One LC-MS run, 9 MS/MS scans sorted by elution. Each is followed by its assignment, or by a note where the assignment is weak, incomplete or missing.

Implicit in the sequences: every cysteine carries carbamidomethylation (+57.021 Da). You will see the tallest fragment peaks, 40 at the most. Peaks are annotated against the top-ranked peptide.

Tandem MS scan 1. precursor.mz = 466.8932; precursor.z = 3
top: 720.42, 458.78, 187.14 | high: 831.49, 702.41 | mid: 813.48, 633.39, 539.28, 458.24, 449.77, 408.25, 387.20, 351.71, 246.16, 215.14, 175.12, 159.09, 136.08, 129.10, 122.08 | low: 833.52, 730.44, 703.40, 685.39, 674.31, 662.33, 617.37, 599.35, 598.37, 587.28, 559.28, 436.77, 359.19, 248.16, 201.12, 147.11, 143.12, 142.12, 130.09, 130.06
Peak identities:
129.10	y1-H2O
130.09	y1-NH3
136.08	imm Y
147.11	y1
159.09	imm W
248.16	y2
359.19	y3-NH3
387.20	b3
458.24	b4
539.28	y4
559.28	a5
587.28	b5
674.31	b6
Call: RTEAESWYQTK
Conf.: highly likely, 90%
Runners-up: none
Modifications: none; Peptide ends: one end was not made by the enzyme

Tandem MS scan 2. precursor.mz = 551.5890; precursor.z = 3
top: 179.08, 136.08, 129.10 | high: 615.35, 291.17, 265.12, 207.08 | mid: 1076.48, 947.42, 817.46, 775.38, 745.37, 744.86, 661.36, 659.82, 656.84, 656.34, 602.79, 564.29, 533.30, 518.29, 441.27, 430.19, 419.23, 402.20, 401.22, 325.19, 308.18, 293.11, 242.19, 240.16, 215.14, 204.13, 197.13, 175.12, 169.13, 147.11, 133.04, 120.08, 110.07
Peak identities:
129.10	y1-H2O
133.04	imm C(cam)
136.08	imm Y
147.11	y1
169.13	internal PV-CO
179.08	a1
197.13	internal PV
204.13	y2
207.08	b1
242.19	internal IK
291.17	y3
308.18	y6^2+
325.19	internal PVQ
401.22	y4-H2O
402.20	y4-NH3
419.23	y4
430.19	internal KEGD
518.29	y5
602.79	y11^2+
615.35	y6
775.38	y7
947.42	y9
1076.48	y10
Call: [Carbamyl]-YEIKEGDCPVQSGK
Conf.: more likely than not, 75%
Runners-up: none

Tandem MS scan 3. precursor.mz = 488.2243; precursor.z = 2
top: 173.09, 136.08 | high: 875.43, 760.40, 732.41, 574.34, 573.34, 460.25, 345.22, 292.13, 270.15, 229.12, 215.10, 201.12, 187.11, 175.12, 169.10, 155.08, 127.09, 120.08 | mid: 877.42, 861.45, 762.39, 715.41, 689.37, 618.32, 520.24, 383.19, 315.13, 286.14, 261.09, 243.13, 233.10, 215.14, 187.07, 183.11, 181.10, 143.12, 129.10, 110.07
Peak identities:
136.08	imm Y
155.08	y2-H2O
173.09	y2
201.12	a2
229.12	b2
270.15	y3
315.13	internal QEG
520.24	b4
Call: LDYQEGPPG
Conf.: almost certain, 98%
Runners-up: none
Modifications: none; Peptide ends: one end was not made by the enzyme

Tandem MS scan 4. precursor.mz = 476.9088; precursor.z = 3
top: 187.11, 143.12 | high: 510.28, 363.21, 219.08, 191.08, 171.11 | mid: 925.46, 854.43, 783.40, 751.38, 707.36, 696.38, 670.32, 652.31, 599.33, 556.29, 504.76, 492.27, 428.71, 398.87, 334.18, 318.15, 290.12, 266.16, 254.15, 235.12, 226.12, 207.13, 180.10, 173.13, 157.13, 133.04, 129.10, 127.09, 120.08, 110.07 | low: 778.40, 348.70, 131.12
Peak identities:
110.07	imm H
120.08	imm F
133.04	imm C(cam)
143.12	a2
171.11	b2
187.11	y2
191.08	internal M[Oxidation]A-CO
207.13	internal PH-CO
219.08	internal M[Oxidation]A
235.12	internal PH
254.15	b3-CH4SO
266.16	internal HK
290.12	internal M[Oxidation]AA
318.15	b3
334.18	y3
348.70	y6^2+
363.21	internal PHK
428.71	y7^2+
510.28	internal PHKF
556.29	y10^2+
599.33	y5
696.38	y6
Call: GLM[Oxidation]AALCPHKFPA
Conf.: almost certain, 99%
Runners-up: none
Modifications: oxidation on M3; Peptide ends: one end was not made by the enzyme

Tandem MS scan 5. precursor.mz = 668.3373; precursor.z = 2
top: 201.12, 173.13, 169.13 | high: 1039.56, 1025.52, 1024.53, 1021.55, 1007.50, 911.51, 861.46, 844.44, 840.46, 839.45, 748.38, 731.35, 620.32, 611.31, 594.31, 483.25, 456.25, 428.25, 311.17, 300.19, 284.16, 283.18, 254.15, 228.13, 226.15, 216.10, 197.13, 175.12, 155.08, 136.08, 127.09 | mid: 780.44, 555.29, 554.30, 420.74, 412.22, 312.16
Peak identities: no assignments
Call: no confident match

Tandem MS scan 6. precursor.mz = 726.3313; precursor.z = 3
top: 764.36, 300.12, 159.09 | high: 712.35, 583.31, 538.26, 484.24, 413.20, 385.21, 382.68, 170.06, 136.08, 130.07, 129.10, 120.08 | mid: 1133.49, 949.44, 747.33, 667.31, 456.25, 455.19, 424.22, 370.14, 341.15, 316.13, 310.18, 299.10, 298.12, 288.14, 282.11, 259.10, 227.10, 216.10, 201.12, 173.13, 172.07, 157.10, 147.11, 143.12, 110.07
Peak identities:
129.10	y1-H2O
136.08	imm Y
147.11	y1
157.10	a2
159.09	imm W
172.07	internal NG
227.10	internal PE
259.10	internal SNG
282.11	b3-H2O
288.14	internal EW-CO
298.12	internal EW-H2O
300.12	b3
310.18	y2
316.13	internal EW
341.15	internal PEN
382.68	y6^2+
385.21	a4
413.20	b4
424.22	y3
455.19	internal PENN
456.25	a5
484.24	b5
538.26	y4
583.31	b6
667.31	y5
712.35	b7
747.33	y6-NH3
764.36	y6
949.44	y8
1133.49	y10-NH3
Call: PSDIAVEWESNGQPENNYK
Conf.: almost certain, 99%
Runners-up: none
Modifications: none; Peptide ends: one end was not made by the enzyme

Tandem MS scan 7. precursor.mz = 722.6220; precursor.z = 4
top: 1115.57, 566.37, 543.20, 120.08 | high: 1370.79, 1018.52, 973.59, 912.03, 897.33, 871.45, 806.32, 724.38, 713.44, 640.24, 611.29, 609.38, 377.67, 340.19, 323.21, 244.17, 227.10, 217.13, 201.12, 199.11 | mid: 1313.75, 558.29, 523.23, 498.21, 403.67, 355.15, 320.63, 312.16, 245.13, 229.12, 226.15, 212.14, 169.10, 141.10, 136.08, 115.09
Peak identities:
120.08	imm F
141.10	internal PA-CO
169.10	internal PA
199.11	internal PE-CO
217.13	internal FP-CO
226.15	y2-H2O
227.10	internal PE
244.17	y2
245.13	internal FP
320.63	b5^2+
323.21	internal PPK
340.19	internal PEL
543.20	b4
566.37	y5
640.24	b5
713.44	y6
897.33	b7
912.03	y17^2+
973.59	y8
1313.75	y12
1370.79	y13
Call: [Carbamyl]-THTCPPCPAPELLGGPSVFLFPPKPK
Conf.: about even, 40%
Runners-up: none

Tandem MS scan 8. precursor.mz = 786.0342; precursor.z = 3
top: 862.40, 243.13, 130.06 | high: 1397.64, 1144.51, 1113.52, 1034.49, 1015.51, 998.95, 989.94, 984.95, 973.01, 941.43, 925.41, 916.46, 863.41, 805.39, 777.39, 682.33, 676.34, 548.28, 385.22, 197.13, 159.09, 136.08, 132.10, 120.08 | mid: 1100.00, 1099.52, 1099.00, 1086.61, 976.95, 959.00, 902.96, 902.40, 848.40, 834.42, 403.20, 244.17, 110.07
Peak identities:
132.10	y1
136.08	imm Y
159.09	imm W
243.13	y2-H2O
385.22	b3
403.20	b6^2+
548.28	b4
676.34	b5
682.33	b12^2+
777.39	a6
805.39	b6
834.42	a7
862.40	b7
989.94	b17-H2O^2+
998.95	b17^2+
1113.52	b10
1144.51	y9
1397.64	y12
Call: RLDYQEGPPGVEISCWSVEL, carrying a sodium ion in place of a proton (+21.982 Da) at an undetermined site
Conf.: highly likely, 90%
Runners-up: none

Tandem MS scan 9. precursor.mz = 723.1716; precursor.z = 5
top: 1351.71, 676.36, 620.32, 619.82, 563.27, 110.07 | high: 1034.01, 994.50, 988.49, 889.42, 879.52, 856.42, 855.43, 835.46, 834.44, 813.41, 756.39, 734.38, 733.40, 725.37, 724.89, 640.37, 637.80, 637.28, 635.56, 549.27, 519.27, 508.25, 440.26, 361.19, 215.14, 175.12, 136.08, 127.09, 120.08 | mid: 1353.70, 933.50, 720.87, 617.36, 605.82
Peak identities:
110.07	imm H
120.08	imm F
175.12	y1
215.14	internal TL
519.27	y4
563.27	b10^2+
619.82	b11^2+
620.32	y5
637.28	internal PPPSEE
676.36	b12^2+
720.87	y12^2+
724.89	b13^2+
733.40	y6
756.39	y13^2+
834.44	y7
889.42	b8
988.49	b9
994.50	b18^2+
1034.01	y18^2+
1351.71	b12
1353.70	y24-NH3^2+
Call: SGNTFRPEVHLLPPPSEELALNELVTLTCLAR and a potassium ion in place of a proton (+37.956 Da), position not fixed by the fragments
Conf.: highly likely, 90%
Runners-up: none

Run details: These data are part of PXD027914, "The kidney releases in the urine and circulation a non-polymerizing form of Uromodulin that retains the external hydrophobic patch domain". The sample comes from Homo sapiens. Experimental condition: material: urine; method: Orbitrap Exploris 480, FAIMS 3 compensation voltages, 180 min gradient. Cleavage enzyme: trypsin. Fragmentation used: HCD.